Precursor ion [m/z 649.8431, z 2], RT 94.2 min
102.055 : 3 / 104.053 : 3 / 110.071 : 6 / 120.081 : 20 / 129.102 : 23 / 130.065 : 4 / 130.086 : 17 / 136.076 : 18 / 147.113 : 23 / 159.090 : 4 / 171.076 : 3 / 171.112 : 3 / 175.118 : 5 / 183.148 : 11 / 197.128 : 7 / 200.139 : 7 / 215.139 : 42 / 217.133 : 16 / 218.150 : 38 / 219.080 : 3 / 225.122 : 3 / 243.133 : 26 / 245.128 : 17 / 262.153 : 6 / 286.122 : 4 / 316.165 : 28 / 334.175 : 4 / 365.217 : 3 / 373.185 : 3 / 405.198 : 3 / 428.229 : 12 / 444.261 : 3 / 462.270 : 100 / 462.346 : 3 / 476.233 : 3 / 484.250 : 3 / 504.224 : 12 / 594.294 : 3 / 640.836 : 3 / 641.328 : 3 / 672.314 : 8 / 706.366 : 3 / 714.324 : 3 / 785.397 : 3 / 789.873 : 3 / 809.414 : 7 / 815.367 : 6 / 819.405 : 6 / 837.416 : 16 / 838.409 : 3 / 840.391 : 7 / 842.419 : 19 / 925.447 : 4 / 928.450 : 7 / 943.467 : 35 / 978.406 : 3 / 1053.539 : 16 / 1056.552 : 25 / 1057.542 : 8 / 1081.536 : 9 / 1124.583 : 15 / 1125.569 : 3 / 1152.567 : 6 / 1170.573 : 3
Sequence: not identified
Observed mass: 1297.672 Da

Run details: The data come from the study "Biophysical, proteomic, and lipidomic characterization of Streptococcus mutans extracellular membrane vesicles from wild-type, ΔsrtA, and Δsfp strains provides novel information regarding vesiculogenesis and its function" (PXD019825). The analysed material came from Streptococcus mutans serotype C. Experimental condition: material: cytoplasmic membrane; medium: Terleckyj defined medium; genotype: srtA deletion. The peptides result from digestion with trypsin. Acquisition was done on Q Exactive HF.